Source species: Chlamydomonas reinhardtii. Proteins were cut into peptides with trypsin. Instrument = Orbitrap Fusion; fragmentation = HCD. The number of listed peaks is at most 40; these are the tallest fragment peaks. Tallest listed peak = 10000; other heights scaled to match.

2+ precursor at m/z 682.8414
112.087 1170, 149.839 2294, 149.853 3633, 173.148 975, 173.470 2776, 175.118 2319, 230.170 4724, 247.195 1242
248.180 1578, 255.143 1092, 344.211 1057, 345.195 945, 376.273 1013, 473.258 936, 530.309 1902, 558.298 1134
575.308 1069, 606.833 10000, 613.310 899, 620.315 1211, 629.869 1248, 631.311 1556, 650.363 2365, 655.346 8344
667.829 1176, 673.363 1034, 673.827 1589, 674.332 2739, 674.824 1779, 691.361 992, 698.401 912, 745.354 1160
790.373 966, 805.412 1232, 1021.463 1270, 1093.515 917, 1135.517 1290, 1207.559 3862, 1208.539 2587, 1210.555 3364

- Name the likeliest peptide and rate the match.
  [TMT6plex]-NFEANSNSPR, probability 99%

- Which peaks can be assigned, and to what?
  immonium R-NH3 (112.087); y1+ (175.118); tag ion (230.170); y2-NH3+ (255.143); b1+ (344.211); b3+ (620.315); b4-H2O+ (673.363); precursor-H2O++ (673.827); y6+ (674.332); b4+ (691.361); y7+ (745.354); b5+ (805.412); y9+ (1021.463); b8+ (1093.515)

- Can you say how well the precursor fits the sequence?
  The m/z calculates to 682.8414, so the error is -0.1 ppm.

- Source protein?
  Uncharacterized protein (CHLRE_12g548900v5, A0A2K3D6B3), residues 285 to 294.

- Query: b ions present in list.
  b1, b3, b4, b5 and b8.